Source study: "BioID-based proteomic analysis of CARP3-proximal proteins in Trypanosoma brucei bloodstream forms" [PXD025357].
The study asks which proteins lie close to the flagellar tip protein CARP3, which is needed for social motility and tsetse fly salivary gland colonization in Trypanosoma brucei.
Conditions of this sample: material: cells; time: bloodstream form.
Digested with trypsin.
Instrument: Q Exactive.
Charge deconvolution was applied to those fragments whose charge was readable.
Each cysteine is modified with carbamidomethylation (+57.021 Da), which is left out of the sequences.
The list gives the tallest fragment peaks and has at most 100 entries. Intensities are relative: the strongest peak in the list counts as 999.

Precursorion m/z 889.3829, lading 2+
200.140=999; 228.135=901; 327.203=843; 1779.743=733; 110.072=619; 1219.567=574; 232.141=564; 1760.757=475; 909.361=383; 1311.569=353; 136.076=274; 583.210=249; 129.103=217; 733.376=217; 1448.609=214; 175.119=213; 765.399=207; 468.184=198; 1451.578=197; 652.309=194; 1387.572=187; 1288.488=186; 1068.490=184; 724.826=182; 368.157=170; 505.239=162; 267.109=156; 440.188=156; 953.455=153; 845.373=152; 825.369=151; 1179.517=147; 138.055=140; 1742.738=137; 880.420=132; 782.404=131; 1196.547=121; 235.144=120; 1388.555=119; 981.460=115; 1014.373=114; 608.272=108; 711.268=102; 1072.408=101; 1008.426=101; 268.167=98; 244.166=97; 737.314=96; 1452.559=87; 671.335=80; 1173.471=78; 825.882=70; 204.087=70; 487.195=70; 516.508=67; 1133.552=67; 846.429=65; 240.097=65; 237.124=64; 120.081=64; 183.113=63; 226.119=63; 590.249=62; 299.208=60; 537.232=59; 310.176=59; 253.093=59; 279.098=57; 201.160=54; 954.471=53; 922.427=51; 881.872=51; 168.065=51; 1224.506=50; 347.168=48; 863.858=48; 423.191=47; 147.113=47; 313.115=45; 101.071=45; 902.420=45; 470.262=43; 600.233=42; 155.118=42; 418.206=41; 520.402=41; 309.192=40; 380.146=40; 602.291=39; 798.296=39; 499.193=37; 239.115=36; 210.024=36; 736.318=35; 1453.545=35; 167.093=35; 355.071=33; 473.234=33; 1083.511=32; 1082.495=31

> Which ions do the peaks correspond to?
y1: 147.11
y3: 423.19
y4: 537.23
y5: 608.27
y6: 737.31
y8: 909.36
y10: 1173.47
y11: 1288.49
y12: 1451.58
b2: 228.14
b3: 327.20
y1-H2O: 129.10
y9-CH4SO: 1008.43
y12-CH4SO: 1387.57
b3-H2O: 309.19
b3-NH3: 310.18
b4-NH3: 473.23
b11-NH3: 1224.51
a2: 200.14
a3: 299.21
internal YDT: 380.15
imm. Y: 136.08

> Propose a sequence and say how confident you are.
NLVYDTYGDEANM[Oxidation]EK, 0.99

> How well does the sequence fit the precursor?
The m/z calculates to 889.3829, so the error is 0.0 ppm.

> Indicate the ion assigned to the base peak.
For m/z 200.140, the assignment is a2: the first 2 residues (NL), charge 1+, minus CO.

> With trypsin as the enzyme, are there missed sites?
It has none.

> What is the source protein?
Calcium-transporting ATPase (Tb08.29O4.320, Q57VN6), residues 697 to 711 (other genes whose proteins hold it: 2).